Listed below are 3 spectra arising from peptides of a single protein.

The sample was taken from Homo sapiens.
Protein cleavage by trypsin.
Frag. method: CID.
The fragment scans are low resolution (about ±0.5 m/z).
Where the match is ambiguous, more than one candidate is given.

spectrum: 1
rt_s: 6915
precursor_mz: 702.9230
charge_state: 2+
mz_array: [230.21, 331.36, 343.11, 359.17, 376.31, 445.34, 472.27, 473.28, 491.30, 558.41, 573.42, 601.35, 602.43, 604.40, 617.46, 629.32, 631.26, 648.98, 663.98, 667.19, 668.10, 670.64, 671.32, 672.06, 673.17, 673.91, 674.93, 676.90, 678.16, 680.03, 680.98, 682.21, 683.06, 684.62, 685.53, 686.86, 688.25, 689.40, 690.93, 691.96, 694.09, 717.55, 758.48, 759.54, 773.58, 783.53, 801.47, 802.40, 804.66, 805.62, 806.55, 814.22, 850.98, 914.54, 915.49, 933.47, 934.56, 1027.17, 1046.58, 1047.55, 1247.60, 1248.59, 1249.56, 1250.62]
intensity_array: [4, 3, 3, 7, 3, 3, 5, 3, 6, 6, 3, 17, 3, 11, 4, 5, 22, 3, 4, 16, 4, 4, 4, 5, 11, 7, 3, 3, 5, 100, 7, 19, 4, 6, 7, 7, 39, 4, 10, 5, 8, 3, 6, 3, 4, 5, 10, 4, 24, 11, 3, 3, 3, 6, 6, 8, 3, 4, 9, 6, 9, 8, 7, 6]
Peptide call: (tmt)-ELESIIS(fo)K(tmt) (probable, 90%)
Identified fragments: 331.36 [a1], 376.31 [y1], 472.27 [b2], 491.30 [y2], 573.42 [a3], 601.35 [b3], 602.43 [b3+i], 604.40 [y3], 688.25 [b4], 689.40 [b4+i], 694.09 [precursor-H2O^2], 717.55 [y4], 783.53 [b5-H2O], 801.47 [b5], 802.40 [b5+i], 804.66 [y5], 805.62 [y5+i], 914.54 [b6], 933.47 [y6], 934.56 [y6+i], 1046.58 [y7], 1047.55 [y7+i]

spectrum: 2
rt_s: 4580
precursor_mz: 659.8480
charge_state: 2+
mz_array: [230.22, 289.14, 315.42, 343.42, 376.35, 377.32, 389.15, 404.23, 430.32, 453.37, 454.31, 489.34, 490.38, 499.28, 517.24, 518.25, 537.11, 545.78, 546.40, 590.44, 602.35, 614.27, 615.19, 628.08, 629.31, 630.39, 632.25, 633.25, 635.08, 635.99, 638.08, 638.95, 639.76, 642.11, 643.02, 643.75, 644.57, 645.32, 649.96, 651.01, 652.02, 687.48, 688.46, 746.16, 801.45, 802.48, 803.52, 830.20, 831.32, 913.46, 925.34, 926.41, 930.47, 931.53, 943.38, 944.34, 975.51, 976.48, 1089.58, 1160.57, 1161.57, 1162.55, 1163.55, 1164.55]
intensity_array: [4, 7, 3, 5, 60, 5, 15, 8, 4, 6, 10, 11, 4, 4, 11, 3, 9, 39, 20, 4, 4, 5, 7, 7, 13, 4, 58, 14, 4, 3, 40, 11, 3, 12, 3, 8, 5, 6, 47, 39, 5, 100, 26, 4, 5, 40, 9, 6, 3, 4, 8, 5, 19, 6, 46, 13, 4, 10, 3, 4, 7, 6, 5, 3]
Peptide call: DLC(cam)QDPTIK(tmt) (secure, 99%)
Identified fragments: 376.35 [y1], 377.32 [y1+i], 389.15 [b3], 489.34 [y2], 490.38 [y2+i], 499.28 [b4-H2O], 517.24 [b4], 518.25 [b4+i], 545.78 [y7^2], 590.44 [y3], 602.35 [y8^2], 614.27 [b5-H2O], 615.19 [b5-NH3], 632.25 [b5], 633.25 [b5+i], 687.48 [y4], 688.46 [y4+i], 802.48 [y5], 803.52 [y5+i], 830.20 [b7], 831.32 [b7+i], 913.46 [y6-NH3], 925.34 [b8-H2O], 930.47 [y6], 931.53 [y6+i], 943.38 [b8], 944.34 [b8+i]

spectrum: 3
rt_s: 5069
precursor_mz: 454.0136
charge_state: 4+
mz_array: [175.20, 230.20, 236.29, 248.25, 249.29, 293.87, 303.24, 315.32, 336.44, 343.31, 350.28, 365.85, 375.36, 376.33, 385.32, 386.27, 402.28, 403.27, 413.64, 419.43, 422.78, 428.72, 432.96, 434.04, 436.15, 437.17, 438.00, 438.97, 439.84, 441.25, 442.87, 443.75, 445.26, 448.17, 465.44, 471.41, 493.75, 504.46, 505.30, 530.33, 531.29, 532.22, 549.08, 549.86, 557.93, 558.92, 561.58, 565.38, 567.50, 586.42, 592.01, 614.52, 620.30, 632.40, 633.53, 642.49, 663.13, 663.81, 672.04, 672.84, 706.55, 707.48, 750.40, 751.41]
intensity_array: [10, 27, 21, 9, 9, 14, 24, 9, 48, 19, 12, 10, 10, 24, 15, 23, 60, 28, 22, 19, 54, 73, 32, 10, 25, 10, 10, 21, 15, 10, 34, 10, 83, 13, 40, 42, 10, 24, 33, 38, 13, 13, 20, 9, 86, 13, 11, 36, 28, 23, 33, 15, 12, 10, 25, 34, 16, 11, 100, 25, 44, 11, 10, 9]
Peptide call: IK(tmt)DLAHQFTQVQR (secure, 99%)
Identified fragments: 175.20 [y1], 236.29 [b2^2], 293.87 [b3^2], 303.24 [y2], 350.28 [b4^2], 402.28 [y3], 428.72 [b9^3], 471.41 [b2], 530.33 [y4], 531.29 [y4+i], 557.93 [y9^2], 586.42 [b3], 592.01 [b8^2], 614.52 [y10^2], 642.49 [b9^2], 672.04 [y11^2], 706.55 [b10^2]

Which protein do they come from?
ADP-ribosyl cyclase/cyclic ADP-ribose hydrolase 1 (CD38, P28907).

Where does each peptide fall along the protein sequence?
IKDLAHQFTQVQR (128-140), DLCQDPTIK (252-260), ELESIISK (261-268).

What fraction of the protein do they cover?
covered=30; length=300 residues; coverage=10%